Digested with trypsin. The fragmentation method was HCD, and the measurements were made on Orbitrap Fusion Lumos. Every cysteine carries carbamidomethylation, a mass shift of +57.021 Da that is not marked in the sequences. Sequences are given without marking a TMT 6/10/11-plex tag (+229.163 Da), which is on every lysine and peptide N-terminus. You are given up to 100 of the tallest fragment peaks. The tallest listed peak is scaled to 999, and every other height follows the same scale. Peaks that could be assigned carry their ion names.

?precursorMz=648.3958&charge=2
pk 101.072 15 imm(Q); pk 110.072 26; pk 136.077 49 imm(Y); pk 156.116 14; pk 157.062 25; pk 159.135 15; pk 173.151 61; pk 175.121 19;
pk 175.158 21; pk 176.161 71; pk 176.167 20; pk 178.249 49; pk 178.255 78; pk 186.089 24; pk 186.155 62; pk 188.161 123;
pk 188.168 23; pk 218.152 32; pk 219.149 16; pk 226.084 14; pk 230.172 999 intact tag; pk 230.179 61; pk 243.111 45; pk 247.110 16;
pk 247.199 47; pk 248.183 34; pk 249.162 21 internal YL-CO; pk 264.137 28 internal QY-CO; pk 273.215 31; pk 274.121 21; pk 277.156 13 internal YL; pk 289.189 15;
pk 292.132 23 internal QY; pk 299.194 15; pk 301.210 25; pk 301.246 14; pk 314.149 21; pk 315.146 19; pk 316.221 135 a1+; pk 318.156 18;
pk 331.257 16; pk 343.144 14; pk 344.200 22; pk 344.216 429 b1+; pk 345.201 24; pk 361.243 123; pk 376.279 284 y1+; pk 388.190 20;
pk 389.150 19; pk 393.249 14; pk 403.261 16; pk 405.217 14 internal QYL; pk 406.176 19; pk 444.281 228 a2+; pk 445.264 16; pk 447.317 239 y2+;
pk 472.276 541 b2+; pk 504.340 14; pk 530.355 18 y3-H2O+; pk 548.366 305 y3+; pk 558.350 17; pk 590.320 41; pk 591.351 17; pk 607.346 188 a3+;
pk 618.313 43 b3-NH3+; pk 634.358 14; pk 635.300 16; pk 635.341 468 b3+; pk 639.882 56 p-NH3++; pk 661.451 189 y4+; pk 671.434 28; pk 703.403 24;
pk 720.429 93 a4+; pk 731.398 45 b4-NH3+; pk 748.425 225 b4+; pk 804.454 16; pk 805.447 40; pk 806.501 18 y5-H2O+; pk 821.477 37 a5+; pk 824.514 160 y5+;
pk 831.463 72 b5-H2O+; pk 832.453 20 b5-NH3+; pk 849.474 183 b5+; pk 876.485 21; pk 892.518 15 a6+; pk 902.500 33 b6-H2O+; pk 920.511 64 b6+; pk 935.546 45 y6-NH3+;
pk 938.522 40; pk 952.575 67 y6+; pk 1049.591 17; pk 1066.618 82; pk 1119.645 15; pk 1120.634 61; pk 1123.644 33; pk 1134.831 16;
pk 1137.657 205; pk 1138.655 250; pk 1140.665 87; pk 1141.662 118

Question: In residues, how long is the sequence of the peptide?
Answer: 7 residues.

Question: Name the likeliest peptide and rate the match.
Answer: NQYLTAK
Match probability: 99%